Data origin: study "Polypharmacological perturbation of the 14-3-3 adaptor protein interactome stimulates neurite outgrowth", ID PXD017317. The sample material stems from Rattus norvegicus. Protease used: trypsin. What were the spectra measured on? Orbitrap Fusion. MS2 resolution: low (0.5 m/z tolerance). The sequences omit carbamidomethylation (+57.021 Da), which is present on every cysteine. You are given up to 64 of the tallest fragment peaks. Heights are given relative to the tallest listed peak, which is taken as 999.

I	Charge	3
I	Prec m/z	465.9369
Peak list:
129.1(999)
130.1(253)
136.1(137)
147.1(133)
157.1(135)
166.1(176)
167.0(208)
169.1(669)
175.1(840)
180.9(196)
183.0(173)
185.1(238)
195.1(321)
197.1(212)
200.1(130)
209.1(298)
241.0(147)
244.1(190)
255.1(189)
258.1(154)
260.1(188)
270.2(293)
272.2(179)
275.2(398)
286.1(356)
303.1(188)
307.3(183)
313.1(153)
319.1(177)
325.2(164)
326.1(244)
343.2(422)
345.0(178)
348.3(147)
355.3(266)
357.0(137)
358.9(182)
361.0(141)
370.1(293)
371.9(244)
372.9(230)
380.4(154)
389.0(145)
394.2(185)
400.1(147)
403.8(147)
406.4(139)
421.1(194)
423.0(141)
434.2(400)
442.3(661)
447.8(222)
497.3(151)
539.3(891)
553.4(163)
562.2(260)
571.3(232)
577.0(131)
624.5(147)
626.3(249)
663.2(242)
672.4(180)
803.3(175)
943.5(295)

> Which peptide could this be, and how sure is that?
- KPVKSETSPVAPR	99%

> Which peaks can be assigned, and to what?
175.1 y1, 272.2 y2, 343.2 y3, 442.3 y4, 539.3 y5, 626.3 y6, 943.5 y9, 325.2 b3, 157.1 y1-18, 255.1 y2-17, 209.1 b2-17

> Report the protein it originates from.
Rap guanine nucleotide exchange factor 2 (Rapgef2, F1M386), residues 1015 to 1027.

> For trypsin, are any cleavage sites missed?
Missed sites: 1, after K4.

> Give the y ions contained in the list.
y1, y2, y3, y4, y5, y6 and y9.

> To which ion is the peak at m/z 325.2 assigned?
Assignment for m/z 325.2: b3, i.e. the first 3 residues (KPV), charge 1+.